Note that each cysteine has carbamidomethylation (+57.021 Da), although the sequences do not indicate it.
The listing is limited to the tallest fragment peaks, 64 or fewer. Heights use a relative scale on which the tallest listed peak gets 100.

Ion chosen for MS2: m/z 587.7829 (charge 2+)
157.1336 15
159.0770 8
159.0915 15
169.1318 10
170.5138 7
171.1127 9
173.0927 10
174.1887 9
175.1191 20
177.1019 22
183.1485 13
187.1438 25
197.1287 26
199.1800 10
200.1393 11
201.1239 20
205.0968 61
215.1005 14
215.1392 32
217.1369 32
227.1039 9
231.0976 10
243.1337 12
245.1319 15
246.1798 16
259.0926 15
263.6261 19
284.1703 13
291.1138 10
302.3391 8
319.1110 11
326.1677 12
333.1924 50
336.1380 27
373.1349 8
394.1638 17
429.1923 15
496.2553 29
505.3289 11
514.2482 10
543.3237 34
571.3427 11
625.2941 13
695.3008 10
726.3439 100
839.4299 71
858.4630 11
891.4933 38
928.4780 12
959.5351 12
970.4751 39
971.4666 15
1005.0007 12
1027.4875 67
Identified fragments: 333.19 = y2, 496.26 = y3, 625.29 = y4, 726.34 = y5, 839.43 = y6, 970.48 = y7, 1027.49 = y8, 514.25 = y8²⁺, 205.10 = b2, 336.14 = b3, 177.10 = a2, 187.14 = internal-IT-CO, 197.13 = internal-IT-H2O, 215.14 = internal-IT, 217.14 = internal-MI-CO, 231.10 = internal-TE, 245.13 = internal-MI, 394.16 = internal-TEY, 159.09 = imm. W
Sequences that fit: {"FGMITEYWK": 0.99}
Modified residues: none | Precursor mass error: -1.4 ppm | Share of listed intensity explained: 58% | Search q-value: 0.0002 | Neutral mass: 1173.551 Da | Order not shown by the fragments: W8-K9

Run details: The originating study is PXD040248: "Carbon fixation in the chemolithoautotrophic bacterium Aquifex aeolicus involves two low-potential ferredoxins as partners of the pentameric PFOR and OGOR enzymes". The sample was taken from Aquifex aeolicus. Peptides were produced with trypsin as the protease. Tandem mass spectra were obtained on Q Exactive by means of HCD fragmentation.